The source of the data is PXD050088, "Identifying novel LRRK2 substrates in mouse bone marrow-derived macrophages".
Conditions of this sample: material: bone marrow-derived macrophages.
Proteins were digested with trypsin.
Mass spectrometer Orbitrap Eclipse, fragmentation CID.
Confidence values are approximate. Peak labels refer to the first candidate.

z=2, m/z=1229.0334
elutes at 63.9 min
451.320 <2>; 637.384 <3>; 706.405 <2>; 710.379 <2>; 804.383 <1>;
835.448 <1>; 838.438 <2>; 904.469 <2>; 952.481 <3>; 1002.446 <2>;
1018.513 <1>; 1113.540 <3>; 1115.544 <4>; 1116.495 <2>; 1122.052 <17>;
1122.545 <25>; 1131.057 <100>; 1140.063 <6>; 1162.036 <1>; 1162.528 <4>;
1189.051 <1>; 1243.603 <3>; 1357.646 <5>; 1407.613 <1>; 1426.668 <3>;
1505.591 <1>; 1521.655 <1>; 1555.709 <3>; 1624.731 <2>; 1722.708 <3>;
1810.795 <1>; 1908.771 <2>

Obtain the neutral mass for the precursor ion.
2456.052 Da, where the mass equals 2 times (m/z − 1.00728).

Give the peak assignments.
ion	m/z
y1 +K[TMTpro]	451.320
y3 +GE	637.384
y4 +S[Phospho]	804.383
y9	1505.591
b3 +[TMTpro]-NYQ	710.379
b4 +Q	838.438
b5 +N	952.481
b6 +Y	1115.544
b7 +Q	1243.603
b8 +N	1357.646
y4-H3PO4	706.405
y5-H3PO4	835.448
y6-H3PO4	1002.446
y7-H3PO4	1116.495
y9-H3PO4	1407.613
y10-H3PO4	1521.655
b9-H3PO4	1426.668
b10-H3PO4	1555.709
b11-H3PO4	1722.708
b13-H3PO4	1908.771

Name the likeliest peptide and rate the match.
[TMTpro]-NYQQNYQNS[Phospho]ES[Phospho]GEK[TMTpro] (0.99)

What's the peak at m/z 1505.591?
Ion: y9. m/z: 1505.591. Corresponds to the last 9 residues (YQNSESGEK), charge 1+.

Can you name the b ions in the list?
b3, b4, b5, b6, b7 and b8.